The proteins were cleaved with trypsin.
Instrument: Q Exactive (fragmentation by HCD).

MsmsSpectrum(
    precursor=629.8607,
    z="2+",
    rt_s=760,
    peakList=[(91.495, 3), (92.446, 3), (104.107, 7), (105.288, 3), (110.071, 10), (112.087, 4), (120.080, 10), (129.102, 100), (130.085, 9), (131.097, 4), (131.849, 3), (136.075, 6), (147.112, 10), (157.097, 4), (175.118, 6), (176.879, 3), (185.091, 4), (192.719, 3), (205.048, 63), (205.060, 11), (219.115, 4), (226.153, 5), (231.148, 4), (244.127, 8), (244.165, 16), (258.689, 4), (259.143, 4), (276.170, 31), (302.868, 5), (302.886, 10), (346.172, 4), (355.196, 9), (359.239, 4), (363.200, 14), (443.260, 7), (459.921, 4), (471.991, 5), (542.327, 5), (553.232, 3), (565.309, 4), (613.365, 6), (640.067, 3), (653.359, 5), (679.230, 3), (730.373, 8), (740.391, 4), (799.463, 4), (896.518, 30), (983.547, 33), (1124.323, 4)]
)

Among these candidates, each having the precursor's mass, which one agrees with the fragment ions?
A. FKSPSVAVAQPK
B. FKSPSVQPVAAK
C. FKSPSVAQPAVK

Answer: A

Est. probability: 0.99
Assignments: 147.112 [y1]; 244.165 [y2]; 443.260 [y4]; 542.327 [y5]; 613.365 [y6]; 799.463 [y8]; 896.518 [y9]; 983.547 [y10]; 276.170 [b2]; 363.200 [b3]; 129.102 [y1-H2O]; 130.085 [y1-NH3]; 226.153 [y2-H2O]; 355.196 [y3-NH3]; 259.143 [b2-NH3]; 346.172 [b3-NH3]; 120.080 [Imm-F]